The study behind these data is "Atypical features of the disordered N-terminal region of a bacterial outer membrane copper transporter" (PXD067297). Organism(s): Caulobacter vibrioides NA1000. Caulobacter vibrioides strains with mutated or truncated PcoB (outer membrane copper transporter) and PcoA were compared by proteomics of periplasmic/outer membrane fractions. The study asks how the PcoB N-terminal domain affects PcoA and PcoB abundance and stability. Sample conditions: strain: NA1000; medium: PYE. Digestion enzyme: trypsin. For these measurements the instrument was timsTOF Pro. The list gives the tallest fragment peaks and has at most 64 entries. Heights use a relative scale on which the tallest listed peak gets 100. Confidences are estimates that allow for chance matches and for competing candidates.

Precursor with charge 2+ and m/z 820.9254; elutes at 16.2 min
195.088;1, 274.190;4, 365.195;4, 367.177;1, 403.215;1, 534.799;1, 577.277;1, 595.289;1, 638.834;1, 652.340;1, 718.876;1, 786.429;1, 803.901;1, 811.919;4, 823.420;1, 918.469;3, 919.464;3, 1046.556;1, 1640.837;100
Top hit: AHGVTEKPYTPADVR
Certainty: strong, 90%
Mods: none | Chemical formula: C72H113N21O23 | Species: Caulobacter vibrioides | Precursor neutral mass: 1639.836 Da | Order taken from the database: A1-V4, T5-E6, P8-D13, V14-R15
Fragment matches:
195.088;1 "n/a", 274.190;4 "y(2)", 365.195;4 "b(4)", 367.177;1 "n/a", 403.215;1 "n/a", 534.799;1 "n/a", 577.277;1 "b(6)-H2O", 595.289;1 "b(6)", 638.834;1 "y(11)++", 652.340;1 "n/a", 718.876;1 "n/a", 786.429;1 "n/a", 803.901;1 "n/a", 811.919;4 "parent-H2O++", 823.420;1 "n/a", 918.469;3 "y(8)", 919.464;3 "n/a", 1046.556;1 "y(9)", 1640.837;100 "parent"